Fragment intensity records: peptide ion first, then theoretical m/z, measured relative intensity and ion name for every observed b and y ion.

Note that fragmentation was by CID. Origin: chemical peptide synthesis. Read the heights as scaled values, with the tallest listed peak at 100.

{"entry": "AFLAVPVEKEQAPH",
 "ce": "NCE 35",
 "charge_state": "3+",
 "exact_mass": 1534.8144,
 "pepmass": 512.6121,
 "ions": [[156.077,2,"y1"],[219.113,18,"b2"],[253.130,2,"y2"],[332.197,11,"b3"],[355.185,2,"y6(2+)"],[403.234,7,"b4"],[419.706,2,"y7(2+)"],[469.241,3,"y8(2+)"],[478.284,1,"b9(2+)"],[502.302,8,"b5"],[517.767,9,"y9(2+)"],[567.301,21,"y10(2+)"],[602.820,51,"y11(2+)"],[659.362,100,"y12(2+)"],[690.880,8,"b13(2+)"],[709.363,1,"y6"],[732.896,1,"y13(2+)"],[838.405,3,"y7"]]}

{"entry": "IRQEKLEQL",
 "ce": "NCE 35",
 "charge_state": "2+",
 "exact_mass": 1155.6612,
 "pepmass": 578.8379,
 "ions": [[260.160,13,"y2"],[270.192,11,"b2"],[328.198,3,"b5(2+)"],[384.740,10,"b6(2+)"],[389.203,4,"y3"],[398.251,7,"b3"],[449.261,14,"b7(2+)"],[502.287,5,"y4"],[513.291,43,"b8(2+)"],[522.296,100,"y8(2+)"],[527.294,42,"b4"],[630.382,11,"y5"],[655.389,46,"b5"],[759.425,2,"y6"],[768.473,44,"b6"],[887.483,5,"y7"],[897.515,73,"b7"]]}

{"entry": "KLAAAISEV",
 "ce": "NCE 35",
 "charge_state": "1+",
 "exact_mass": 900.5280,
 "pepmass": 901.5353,
 "ions": [[313.223,3,"b3"],[384.261,9,"b4"],[447.245,2,"y4"],[455.298,22,"b5"],[568.382,93,"b6"],[589.319,2,"y6"],[655.414,31,"b7"],[660.356,3,"y7"],[773.440,3,"y8"],[784.456,100,"b8"]]}

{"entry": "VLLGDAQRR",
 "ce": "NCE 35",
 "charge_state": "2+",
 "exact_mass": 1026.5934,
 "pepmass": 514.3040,
 "ions": [[175.119,26,"y1"],[213.160,33,"b2"],[265.662,100,"y4(2+)"],[323.175,8,"y5(2+)"],[326.244,9,"b3"],[331.220,4,"y2"],[351.686,19,"y6(2+)"],[383.265,3,"b4"],[408.228,51,"y7(2+)"],[427.248,4,"b8(2+)"],[459.279,16,"y3"],[464.770,27,"y8(2+)"],[498.292,44,"b5"],[530.316,62,"y4"],[569.329,1,"b6"],[645.343,6,"y5"],[697.388,2,"b7"],[702.364,13,"y6"],[815.448,10,"y7"],[853.489,37,"b8"]]}

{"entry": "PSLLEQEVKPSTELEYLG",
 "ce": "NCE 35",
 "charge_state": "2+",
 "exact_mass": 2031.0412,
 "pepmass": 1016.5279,
 "ions": [[298.176,2,"b3"],[352.187,1,"y3"],[411.260,6,"b4"],[481.229,3,"y4"],[512.787,2,"b9(2+)"],[540.303,18,"b5"],[594.313,2,"y5"],[618.330,2,"y11(2+)"],[655.354,2,"b12(2+)"],[668.361,22,"b6"],[682.851,2,"y12(2+)"],[719.875,2,"b13(2+)"],[723.356,2,"y6"],[776.417,3,"b14(2+)"],[797.404,32,"b7"],[824.404,2,"y7"],[840.938,39,"b15(2+)"],[867.943,8,"y15(2+)"],[896.472,100,"b8"],[911.436,3,"y8"],[922.470,37,"b16(2+)"],[924.485,3,"y16(2+)"],[968.002,4,"y17(2+)"],[979.012,53,"b17(2+)"],[1008.488,1,"y9"],[1024.567,25,"b9"],[1121.620,1,"b10"],[1136.583,32,"y10"],[1208.652,3,"b11"],[1235.652,12,"y11"],[1309.700,5,"b12"],[1364.694,7,"y12"],[1438.742,10,"b13"],[1492.753,6,"y13"],[1551.826,9,"b14"],[1621.796,4,"y14"],[1680.869,9,"b15"],[1734.880,1,"y15"]]}

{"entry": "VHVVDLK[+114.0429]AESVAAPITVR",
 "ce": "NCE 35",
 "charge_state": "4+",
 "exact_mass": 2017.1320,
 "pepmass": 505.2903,
 "ions": [[274.187,2,"y2"],[293.190,100,"y5(2+)"],[328.708,11,"y6(2+)"],[364.227,1,"y7(2+)"],[375.235,25,"y3"],[431.238,1,"b11(3+)"],[435.271,2,"b4"],[453.264,6,"b7(2+)"],[454.917,15,"b12(3+)"],[457.277,1,"y9(2+)"],[478.596,29,"b13(3+)"],[488.319,13,"y4"],[490.288,2,"y13(3+)"],[510.947,5,"b14(3+)"],[548.642,3,"b15(3+)"],[550.298,2,"b5"],[553.304,2,"b9(2+)"],[557.317,2,"y11(2+)"],[582.325,2,"b16(3+)"],[585.372,47,"y5"],[596.820,6,"b10(2+)"],[646.354,19,"b11(2+)"],[656.409,4,"y6"],[663.382,5,"b6"],[681.872,38,"b12(2+)"],[717.391,70,"b13(2+)"],[727.446,3,"y7"],[765.917,4,"b14(2+)"],[822.459,1,"b15(2+)"]]}

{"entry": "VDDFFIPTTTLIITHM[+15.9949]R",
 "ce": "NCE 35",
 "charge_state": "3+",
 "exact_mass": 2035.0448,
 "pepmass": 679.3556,
 "ions": [[215.103,3,"b2"],[330.130,9,"b3"],[450.260,2,"y7(2+)"],[459.213,3,"y3"],[477.198,7,"b4"],[624.266,9,"b5"],[650.358,66,"y11(2+)"],[706.900,61,"y12(2+)"],[737.350,8,"b6"],[780.434,100,"y13(2+)"],[853.969,31,"y14(2+)"],[911.482,78,"y15(2+)"],[968.995,17,"y16(2+)"]]}

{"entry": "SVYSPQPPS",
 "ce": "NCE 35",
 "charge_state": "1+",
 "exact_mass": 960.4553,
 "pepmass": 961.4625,
 "ions": [[300.155,75,"y3"],[350.171,2,"b3"],[428.214,3,"y4"],[437.203,20,"b4"],[525.267,82,"y5"],[534.256,4,"b5"],[612.299,35,"y6"],[662.314,100,"b6"],[759.367,17,"b7"],[775.362,18,"y7"],[856.420,8,"b8"]]}

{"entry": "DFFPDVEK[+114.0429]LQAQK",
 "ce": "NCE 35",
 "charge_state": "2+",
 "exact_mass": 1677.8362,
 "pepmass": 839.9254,
 "ions": [[263.103,4,"b2"],[275.171,1,"y2"],[346.208,6,"y3"],[410.171,4,"b3"],[474.267,5,"y4"],[529.304,1,"y8(2+)"],[586.817,2,"y9(2+)"],[587.351,7,"y5"],[635.344,100,"y10(2+)"],[708.878,42,"y11(2+)"],[721.319,5,"b6"],[766.873,2,"b12(2+)"],[782.412,13,"y12(2+)"],[829.489,7,"y6"],[958.532,13,"y7"],[1057.600,6,"y8"],[1092.500,2,"b8"],[1172.627,5,"y9"],[1205.584,4,"b9"],[1269.680,27,"y10"],[1333.642,3,"b10"],[1404.679,2,"b11"],[1532.738,5,"b12"]]}

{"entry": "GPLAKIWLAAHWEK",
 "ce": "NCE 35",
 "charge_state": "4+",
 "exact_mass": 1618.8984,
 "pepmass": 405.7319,
 "ions": [[155.081,8,"b2"],[200.436,1,"y4(3+)"],[268.166,2,"b3"],[276.155,2,"y2"],[300.150,2,"y4(2+)"],[335.669,2,"y5(2+)"],[339.203,1,"b4"],[347.515,2,"y8(3+)"],[371.188,5,"y6(2+)"],[383.734,3,"b7(2+)"],[385.210,4,"y9(3+)"],[386.898,11,"b11(3+)"],[427.730,9,"y7(2+)"],[451.587,42,"y11(3+)"],[462.235,2,"y3"],[489.282,100,"y12(3+)"],[520.769,4,"y8(2+)"],[521.633,3,"y13(3+)"],[577.311,5,"y9(2+)"],[579.843,1,"b11(2+)"],[580.382,1,"b6"],[599.294,2,"y4"],[641.359,3,"y10(2+)"],[670.331,2,"y5"],[741.368,1,"y6"]]}

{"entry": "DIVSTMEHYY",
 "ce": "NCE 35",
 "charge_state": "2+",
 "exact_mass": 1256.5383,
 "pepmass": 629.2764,
 "ions": [[182.081,4,"y1"],[229.118,39,"b2"],[328.187,33,"b3"],[345.145,9,"y2"],[415.219,9,"b4"],[482.203,17,"y3"],[515.221,48,"y8(2+)"],[516.266,6,"b5"],[538.740,8,"b9(2+)"],[571.763,2,"y9(2+)"],[611.246,81,"y4"],[647.307,4,"b6"],[742.286,29,"y5"],[776.349,10,"b7"],[843.334,24,"y6"],[913.408,13,"b8"],[930.366,100,"y7"],[1029.435,66,"y8"],[1076.472,21,"b9"]]}

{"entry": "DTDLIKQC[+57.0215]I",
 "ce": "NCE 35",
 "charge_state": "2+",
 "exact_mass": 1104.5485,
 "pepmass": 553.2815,
 "ions": [[217.082,11,"b2"],[274.647,7,"y4(2+)"],[292.133,26,"y2"],[331.189,2,"y5(2+)"],[332.109,36,"b3"],[343.690,3,"b6(2+)"],[387.731,2,"y6(2+)"],[407.719,4,"b7(2+)"],[420.191,23,"y3"],[445.193,79,"b4"],[487.734,51,"b8(2+)"],[495.768,27,"y8(2+)"],[558.277,50,"b5"],[661.370,100,"y5"],[686.372,9,"b6"],[774.454,19,"y6"],[814.430,35,"b7"],[889.481,27,"y7"],[974.461,21,"b8"]]}

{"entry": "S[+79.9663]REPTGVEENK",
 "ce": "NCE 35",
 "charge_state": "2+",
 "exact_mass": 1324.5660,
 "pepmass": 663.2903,
 "ions": [[261.156,41,"y2"],[324.107,10,"b2"],[338.169,6,"y6(2+)"],[390.198,25,"y3"],[404.173,3,"b7(2+)"],[437.219,3,"y8(2+)"],[453.149,15,"b3"],[501.741,2,"y9(2+)"],[519.241,59,"y4"],[533.216,9,"b9(2+)"],[550.202,16,"b4"],[579.791,100,"y10(2+)"],[590.238,3,"b10(2+)"],[618.309,46,"y5"],[708.271,4,"b6"],[776.378,6,"y7"],[807.340,15,"b7"],[873.431,27,"y8"],[936.382,17,"b8"],[1002.474,16,"y9"],[1065.425,35,"b9"],[1179.468,3,"b10"]]}